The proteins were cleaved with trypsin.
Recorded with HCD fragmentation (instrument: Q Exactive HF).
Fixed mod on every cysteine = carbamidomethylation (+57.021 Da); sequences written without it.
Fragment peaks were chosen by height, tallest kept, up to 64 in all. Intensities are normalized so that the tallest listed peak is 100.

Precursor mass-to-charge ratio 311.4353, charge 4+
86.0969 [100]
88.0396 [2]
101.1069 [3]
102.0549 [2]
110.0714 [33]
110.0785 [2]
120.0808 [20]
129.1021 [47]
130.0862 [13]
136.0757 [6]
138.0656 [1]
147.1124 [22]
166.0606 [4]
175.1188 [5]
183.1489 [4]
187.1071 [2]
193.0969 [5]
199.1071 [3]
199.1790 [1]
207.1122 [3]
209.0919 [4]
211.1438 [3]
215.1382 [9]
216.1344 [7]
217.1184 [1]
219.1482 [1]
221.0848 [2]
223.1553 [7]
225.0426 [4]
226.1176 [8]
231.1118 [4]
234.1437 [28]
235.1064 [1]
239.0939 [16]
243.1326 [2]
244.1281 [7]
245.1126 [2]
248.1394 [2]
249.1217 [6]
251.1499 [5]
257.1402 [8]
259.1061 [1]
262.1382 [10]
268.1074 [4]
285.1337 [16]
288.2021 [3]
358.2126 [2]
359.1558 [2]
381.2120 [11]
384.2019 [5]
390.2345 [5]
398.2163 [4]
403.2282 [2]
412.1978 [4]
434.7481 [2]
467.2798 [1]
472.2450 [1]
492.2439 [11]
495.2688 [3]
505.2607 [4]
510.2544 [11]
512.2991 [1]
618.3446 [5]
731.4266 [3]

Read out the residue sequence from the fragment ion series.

For the precursor at m/z 311.4353 in charge state 4+, the neutral mass is 1241.712 Da.

y series, read from the C-terminus, starting from water plus a proton (19.018):
y1 147.1124: +128.0946 = K
y2 262.1382: +115.0258 = D
y3 390.2345: +128.0963 = K
y4 505.2607: +115.0262 = D
y5 618.3446: +113.0839 = L/I
y6 731.4266: +113.0820 = L/I
From: last y ion; to: whole peptide (MH+); difference: 511.29 = a gap (residues unknown)

Combined: [511.29 Da]LLDKDK. These steps give only the mass of each gap. Mass does not tell L from I, so L stands for either.

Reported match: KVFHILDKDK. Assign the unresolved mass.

The gap of 511.29 is KVFH, calculated 511.291.
Total: 1241.713 Da calculated, 1241.712 Da from the precursor.

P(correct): 99%
Identified fragments: {"86.0969": "L/I immonium", "129.1021": "y1-H2O", "110.0714": "H immonium", "147.1124": "y1", "120.0808": "F immonium", "285.1337": "internal FH", "130.0862": "y1-NH3", "262.1382": "y2", "257.1402": "internal FH-CO", "223.1553": "internal HI-CO", "244.1281": "y2-H2O", "251.1499": "internal HI", "384.2019": "internal VFH", "618.3446": "y5", "390.2345": "y3", "398.2163": "internal FHI", "505.2607": "y4", "495.2688": "b4-NH3", "211.1438": "b2-NH3", "731.4266": "y6", "101.1069": "a1", "88.0396": "D immonium", "359.1558": "internal DKD", "248.1394": "b4-NH3(2+)", "434.7481": "y7(2+)", "358.2126": "b3-NH3", "187.1071": "y3-NH3(2+)", "245.1126": "y2-NH3", "512.2991": "b4"}